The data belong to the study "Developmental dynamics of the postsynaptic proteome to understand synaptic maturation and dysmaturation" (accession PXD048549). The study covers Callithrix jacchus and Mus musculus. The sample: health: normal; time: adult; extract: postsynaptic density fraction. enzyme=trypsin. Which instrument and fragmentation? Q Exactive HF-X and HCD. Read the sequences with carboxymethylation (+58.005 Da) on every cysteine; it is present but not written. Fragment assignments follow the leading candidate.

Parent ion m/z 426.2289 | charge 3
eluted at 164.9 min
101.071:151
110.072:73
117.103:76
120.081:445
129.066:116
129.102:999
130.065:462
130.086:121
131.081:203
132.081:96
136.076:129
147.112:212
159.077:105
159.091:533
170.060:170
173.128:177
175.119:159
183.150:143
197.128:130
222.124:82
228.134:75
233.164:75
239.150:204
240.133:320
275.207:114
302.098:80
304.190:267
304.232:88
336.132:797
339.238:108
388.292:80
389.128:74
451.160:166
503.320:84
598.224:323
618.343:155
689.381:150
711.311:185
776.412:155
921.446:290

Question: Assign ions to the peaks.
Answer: y1 +R = 175.119; y2 +C = 336.132; y3 +D = 451.160; y4 +F = 598.224; y5 +I = 711.311; y7 +PI = 921.446; b2 +VQ = 228.134; internal-KPI = 339.238; Imm-Q = 101.071; Imm-F = 120.081

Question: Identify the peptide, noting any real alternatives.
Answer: VQKPIIFDCR, confident